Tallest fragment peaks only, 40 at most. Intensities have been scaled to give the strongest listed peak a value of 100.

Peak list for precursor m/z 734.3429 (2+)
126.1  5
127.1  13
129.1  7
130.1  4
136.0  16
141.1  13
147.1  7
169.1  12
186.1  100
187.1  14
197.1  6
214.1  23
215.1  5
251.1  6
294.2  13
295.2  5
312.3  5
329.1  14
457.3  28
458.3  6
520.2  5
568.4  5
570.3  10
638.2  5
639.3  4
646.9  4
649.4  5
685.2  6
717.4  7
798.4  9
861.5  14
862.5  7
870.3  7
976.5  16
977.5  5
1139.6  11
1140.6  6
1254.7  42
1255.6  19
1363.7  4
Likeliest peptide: NVDYDGSFIYFK (99%)
Chemical formula: C70H94N14O21
Precursor error: -0.4 ppm
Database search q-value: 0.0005
Observed mass: 1466.671 Da
Ions assigned:
129.1: y1-H2O
136.0: Y immonium
147.1: y1
186.1: a2
197.1: b2-NH3
214.1: b2
294.2: y2
312.3: b3-NH3
329.1: b3
457.3: y3
458.3: y3 iso1
570.3: y4
717.4: y5
861.5: y7
862.5: y7 iso1
976.5: y8
977.5: y8 iso1
1139.6: y9
1140.6: y9 iso1
1254.7: y10
1255.6: y10 iso1

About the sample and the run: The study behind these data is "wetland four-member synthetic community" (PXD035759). Recorded for this sample: organism: Ruminiclostridium cellulolyticum + Desulfovibrio vulgaris + Methanospirillum hungatei + Methanosaeta concilii; strain: H10 + Hildenborough + JF-1 + GP6; material: cells (quad-culture cell pellet); medium: modified VM medium with 10 g/L cellulose. Digest: trypsin. Fragment spectra were generated by HCD and measured on LTQ Orbitrap Elite. Fragment tolerance: 0.5 m/z.